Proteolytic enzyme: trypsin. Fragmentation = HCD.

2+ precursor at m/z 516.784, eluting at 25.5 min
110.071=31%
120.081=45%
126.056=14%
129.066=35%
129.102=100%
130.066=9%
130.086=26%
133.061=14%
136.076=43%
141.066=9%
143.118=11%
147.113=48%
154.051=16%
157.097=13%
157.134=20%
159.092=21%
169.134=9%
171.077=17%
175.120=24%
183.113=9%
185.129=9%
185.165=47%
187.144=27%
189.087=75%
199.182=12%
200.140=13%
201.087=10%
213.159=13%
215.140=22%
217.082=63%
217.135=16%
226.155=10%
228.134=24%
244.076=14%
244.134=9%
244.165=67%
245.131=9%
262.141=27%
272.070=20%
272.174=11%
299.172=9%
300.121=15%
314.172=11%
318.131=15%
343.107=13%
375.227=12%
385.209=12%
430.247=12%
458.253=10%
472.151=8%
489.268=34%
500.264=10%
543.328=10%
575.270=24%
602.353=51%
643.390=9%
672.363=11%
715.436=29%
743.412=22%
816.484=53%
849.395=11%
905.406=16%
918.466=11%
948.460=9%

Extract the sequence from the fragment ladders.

For precursor m/z 516.784 and charge 2+: neutral mass 1031.553 Da.

Beginning at water plus a proton (19.018), read the y ions from the C-terminus:
y1 147.113: +128.095 = K
y2 262.141: +115.028 = D
y3 375.227: +113.086 = L/I
y4 489.268: +114.041 = N
y5 602.353: +113.085 = L/I
y6 715.436: +113.083 = L/I
y7 816.484: +101.048 = T
The last y ion falls 216.08 short of MH+, which corresponds to a gap that could be D + T, or E + S

The b ladder begins at 1.007 (a proton) and is read from the N-terminus:
b2 217.082: +216.075 = a gap that could be D + T, or E + S
b3 318.131: +101.049 = T

Reading, N- to C-terminus: [216.075 Da]TLLNLDK (unresolved stretches are given as masses). Leu and Ile weigh the same, so both are written L.

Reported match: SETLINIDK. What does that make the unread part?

216.075: SE, 216.075 by calculation
Whole peptide: calculated 1031.550 Da, measured 1031.553.

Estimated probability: 99%
Peak assignments:
y1-H2O	129.102
y1-NH3	130.086
y1	147.113
a2	189.087
b2	217.082
y2	262.141
b3-H2O	300.121
b3	318.131
y3	375.227
y4	489.268
y5	602.353
y6	715.436
y7	816.484